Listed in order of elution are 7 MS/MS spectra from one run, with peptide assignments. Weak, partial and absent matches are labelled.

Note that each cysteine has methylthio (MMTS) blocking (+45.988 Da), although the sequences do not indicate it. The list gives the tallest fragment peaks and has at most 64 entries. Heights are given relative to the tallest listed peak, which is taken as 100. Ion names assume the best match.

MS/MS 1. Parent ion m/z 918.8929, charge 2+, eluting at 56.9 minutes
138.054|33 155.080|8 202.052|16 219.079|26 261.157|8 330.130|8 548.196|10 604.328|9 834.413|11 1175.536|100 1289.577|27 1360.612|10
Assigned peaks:
261.157 y_2
604.328 y_5
834.413 y_7
1175.536 y_10
1289.577 y_11
1360.612 y_12
219.079 b_2
548.196 b_5
155.080 b_2-CH4SO
330.130 internal EEA
What it could be:
1. AM(+15.99)EEANPEDTEETLNK, fairly high
Elemental formula: C73H117N19O34S | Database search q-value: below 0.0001 | Taxon: Saccharomyces cerevisiae | Residues the ladder does not order: A1-M2, P7-D9, T10-E11, E12-L14, N15-K16

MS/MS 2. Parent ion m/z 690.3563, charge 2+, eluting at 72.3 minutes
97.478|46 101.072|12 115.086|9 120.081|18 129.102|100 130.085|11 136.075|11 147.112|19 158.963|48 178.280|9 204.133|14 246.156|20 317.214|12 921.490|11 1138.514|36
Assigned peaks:
147.112 y_1
204.133 y_2
317.214 y_3
1138.514 y_10
129.102 y_1-H2O
130.085 y_1-NH3
136.075 imm Y
What it could be:
1. KILEEYDGDIGK, fairly high
Elemental formula: C61H98N14O22 | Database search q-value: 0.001 | Taxon: Saccharomyces cerevisiae | Residues the ladder does not order: K1-I2, L3-D9

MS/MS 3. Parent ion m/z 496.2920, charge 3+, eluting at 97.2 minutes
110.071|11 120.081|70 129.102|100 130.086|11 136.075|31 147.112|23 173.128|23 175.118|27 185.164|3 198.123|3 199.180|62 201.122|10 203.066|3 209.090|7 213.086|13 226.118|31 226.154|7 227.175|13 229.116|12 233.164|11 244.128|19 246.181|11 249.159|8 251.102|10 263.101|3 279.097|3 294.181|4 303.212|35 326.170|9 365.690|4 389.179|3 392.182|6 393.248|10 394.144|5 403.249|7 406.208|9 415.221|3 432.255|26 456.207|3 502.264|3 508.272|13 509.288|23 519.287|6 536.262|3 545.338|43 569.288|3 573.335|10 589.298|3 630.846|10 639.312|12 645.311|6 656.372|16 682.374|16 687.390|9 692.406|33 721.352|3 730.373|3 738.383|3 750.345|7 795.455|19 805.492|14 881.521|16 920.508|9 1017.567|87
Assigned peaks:
175.118 y_1
303.212 y_2
432.255 y_3
545.338 y_4
692.406 y_5
805.492 y_6
403.249 y_6++
920.508 y_7
1017.567 y_8
509.288 y_8++
573.335 y_9++
630.846 y_10++
687.390 y_11++
227.175 b_2
682.374 b_6
795.455 b_7
199.180 a_2
201.122 internal LD-CO
213.086 internal PD
226.154 internal KP
229.116 internal LD
244.128 internal DK
326.170 internal PDI
456.207 internal DKPD
120.081 imm F
What it could be:
1. LLDKPDIFLEKR, high
Elemental formula: C69H115N17O19 | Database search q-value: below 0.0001 | Taxon: Saccharomyces cerevisiae | Residues the ladder does not order: none

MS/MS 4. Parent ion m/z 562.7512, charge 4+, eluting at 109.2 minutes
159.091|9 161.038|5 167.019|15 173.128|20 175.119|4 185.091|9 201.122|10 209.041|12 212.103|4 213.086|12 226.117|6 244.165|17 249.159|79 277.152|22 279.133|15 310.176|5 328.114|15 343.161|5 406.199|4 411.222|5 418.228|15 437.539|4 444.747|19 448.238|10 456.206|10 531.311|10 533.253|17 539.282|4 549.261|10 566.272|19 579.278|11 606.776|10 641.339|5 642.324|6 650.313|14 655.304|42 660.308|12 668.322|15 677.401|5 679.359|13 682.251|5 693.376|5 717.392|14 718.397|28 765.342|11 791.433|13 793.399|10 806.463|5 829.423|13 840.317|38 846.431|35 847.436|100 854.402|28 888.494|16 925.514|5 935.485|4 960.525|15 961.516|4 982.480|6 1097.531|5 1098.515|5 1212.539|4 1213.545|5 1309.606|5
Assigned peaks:
310.176 y_2
411.222 y_3
539.282 y_4
668.322 y_5
854.402 y_6
982.480 y_7
1097.531 y_8
549.261 y_8++
1212.539 y_9
606.776 y_9++
1309.606 y_10
655.304 y_10++
533.253 b_5
682.251 b_6
840.317 b_8
650.313 y_5-H2O
328.114 internal PDD
456.206 internal PDDK
159.091 imm W
1213.545 y_9 13C
What it could be:
1. KCIAACTGVPDDKWEQTYK, high
Elemental formula: C96H150N24O30S4 | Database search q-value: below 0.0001 | Taxon: Saccharomyces cerevisiae | Residues the ladder does not order: K1-A5, T7-G8, Y18-K19

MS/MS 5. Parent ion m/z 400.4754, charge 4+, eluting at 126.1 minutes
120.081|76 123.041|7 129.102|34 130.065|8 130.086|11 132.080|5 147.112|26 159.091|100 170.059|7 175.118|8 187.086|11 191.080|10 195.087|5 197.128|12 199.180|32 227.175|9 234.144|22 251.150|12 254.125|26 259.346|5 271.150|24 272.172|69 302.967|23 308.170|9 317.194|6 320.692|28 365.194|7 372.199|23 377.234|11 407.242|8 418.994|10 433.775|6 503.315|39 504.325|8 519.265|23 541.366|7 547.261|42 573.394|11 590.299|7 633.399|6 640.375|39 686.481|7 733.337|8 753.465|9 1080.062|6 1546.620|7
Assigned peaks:
147.112 y_1
234.144 y_2
503.315 y_5
640.375 y_6
320.692 y_6++
753.465 y_7
377.234 y_7++
433.775 y_8++
271.150 b_2
547.261 b_4
733.337 b_5
129.102 y_1-H2O
130.086 y_1-NH3
254.125 b_2-NH3
372.199 a_3
519.265 a_4
195.087 internal HG
199.180 internal IL-CO
227.175 internal IL
251.150 internal LH
308.170 internal LHG
407.242 internal HGLV
120.081 imm F
159.091 imm W
What it could be:
1. NREFWILHGLVSK, high
Elemental formula: C75H115N21O18 | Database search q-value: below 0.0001 | Taxon: Saccharomyces cerevisiae | Residues the ladder does not order: N1-R2, E3-F4, G9-V11

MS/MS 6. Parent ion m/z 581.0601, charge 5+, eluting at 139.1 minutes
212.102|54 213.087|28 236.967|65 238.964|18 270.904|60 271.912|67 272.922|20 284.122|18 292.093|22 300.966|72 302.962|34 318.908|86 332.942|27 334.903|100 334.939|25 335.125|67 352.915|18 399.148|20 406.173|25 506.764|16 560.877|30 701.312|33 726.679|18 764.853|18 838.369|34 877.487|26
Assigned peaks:
701.312 y_5
838.369 y_6
726.679 y_16+++
212.102 b_2
406.173 b_4-NH3
What it could be:
1. NPNPADDPDFYKHFYELHDYFEK, low

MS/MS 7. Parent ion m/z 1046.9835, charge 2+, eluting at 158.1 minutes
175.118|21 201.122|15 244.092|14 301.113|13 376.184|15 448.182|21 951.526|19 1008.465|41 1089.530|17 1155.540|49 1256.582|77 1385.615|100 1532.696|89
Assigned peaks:
175.118 y_1
1008.465 y_8
1155.540 y_9
1256.582 y_10
1385.615 y_11
1532.696 y_12
448.182 b_4
244.092 internal QD
301.113 internal GQD
376.184 internal DLF
What it could be:
1. FGQDLFETFNFEQSVER, fairly high
Elemental formula: C95H133N23O31 | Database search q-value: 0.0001 | Taxon: Saccharomyces cerevisiae | Residues the ladder does not order: F1-D4, N10-E16

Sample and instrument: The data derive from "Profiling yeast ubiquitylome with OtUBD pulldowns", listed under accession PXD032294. The sample is from Saccharomyces cerevisiae. The study tests an affinity resin built from a high-affinity ubiquitin-binding domain (OtUBD) for enriching ubiquitylated proteins from budding yeast lysates. One experiment compares OtUBD resin with a control resin under native and denaturing lysis. A second compares OtUBD-enriched ubiquitylomes of wild-type yeast with E3 ligase deletion strains (bre1Δ, pib1Δ) by label-free quantitation. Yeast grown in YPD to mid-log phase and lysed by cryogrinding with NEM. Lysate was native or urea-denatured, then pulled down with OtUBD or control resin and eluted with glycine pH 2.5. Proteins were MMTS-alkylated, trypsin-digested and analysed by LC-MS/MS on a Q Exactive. The protein sample was treated with trypsin for digestion. What were the spectra measured on? Q Exactive.